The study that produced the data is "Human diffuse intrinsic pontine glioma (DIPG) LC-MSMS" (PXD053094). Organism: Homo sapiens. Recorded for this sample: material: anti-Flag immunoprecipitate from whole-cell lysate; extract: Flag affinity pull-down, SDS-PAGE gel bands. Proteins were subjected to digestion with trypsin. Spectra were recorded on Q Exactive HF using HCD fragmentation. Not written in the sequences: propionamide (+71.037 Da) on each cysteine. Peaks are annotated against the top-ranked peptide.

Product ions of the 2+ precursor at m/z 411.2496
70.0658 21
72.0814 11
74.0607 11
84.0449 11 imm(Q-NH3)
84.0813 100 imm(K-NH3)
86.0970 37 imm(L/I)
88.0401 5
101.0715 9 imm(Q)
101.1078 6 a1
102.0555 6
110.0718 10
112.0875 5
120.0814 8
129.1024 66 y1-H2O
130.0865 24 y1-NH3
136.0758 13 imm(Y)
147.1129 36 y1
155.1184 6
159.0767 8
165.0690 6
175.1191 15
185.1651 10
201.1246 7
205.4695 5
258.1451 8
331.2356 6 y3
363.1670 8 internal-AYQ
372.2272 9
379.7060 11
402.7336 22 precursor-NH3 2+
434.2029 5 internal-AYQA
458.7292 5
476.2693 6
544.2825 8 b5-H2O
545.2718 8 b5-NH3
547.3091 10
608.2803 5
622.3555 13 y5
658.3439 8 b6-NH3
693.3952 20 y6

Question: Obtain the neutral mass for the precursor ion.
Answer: Applying (m/z − 1.00728) × 2 yields 820.485 Da.

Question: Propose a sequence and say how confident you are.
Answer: KAYQALK
Reliability: very likely

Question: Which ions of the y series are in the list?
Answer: y1, y3, y5 and y6.